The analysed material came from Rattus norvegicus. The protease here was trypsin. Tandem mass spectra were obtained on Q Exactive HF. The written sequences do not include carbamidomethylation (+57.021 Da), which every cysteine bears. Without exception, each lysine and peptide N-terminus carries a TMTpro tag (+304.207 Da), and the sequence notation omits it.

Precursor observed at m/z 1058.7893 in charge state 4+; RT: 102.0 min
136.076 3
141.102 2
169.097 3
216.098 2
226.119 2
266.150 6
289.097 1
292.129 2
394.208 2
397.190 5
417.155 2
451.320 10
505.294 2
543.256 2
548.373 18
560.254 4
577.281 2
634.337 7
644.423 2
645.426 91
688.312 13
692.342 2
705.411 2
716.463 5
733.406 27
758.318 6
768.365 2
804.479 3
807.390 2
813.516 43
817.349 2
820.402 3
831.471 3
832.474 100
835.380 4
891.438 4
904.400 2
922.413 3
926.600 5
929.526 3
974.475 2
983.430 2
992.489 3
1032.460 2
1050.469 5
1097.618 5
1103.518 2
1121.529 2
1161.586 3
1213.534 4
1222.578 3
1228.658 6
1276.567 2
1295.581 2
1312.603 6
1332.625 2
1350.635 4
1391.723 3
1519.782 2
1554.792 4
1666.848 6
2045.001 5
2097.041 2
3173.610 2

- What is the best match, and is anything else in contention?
  AEEVVPPAMYQFSQYVCQQTGLEMSQLPAPPK (99%)

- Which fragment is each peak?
  imm. Y 136.076; internal-PA-CO 141.102; internal-PA 169.097; internal-SQ 216.098; internal-PPA 266.150; internal-CQ 289.097; internal-YQ 292.129; internal-PPAM 397.190; internal-CQQ 417.155; y1 451.320; b2 505.294; y2 548.373; internal-PPAMY 560.254; b3 634.337; y3 645.426; internal-PPAMYQ 688.312; a4 705.411; y4 716.463; b4 733.406; a5 804.479; y5 813.516; b5 832.474; y6 926.600; b6 929.526; b8 1097.618; b9 1228.658; b10 1391.723; b11 1519.782; b12 1666.848; b15 2045.001

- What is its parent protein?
  MICOS complex subunit MIC13 (Micos13, M0R719), residues 44 to 75.

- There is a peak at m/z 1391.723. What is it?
  The peak at m/z 1391.723 belongs to b10, i.e. the first 10 residues (AEEVVPPAMY), charge 1+.

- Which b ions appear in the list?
  b2, b3, b4, b5, b6, b8, b9, b10, b11, b12 and b15.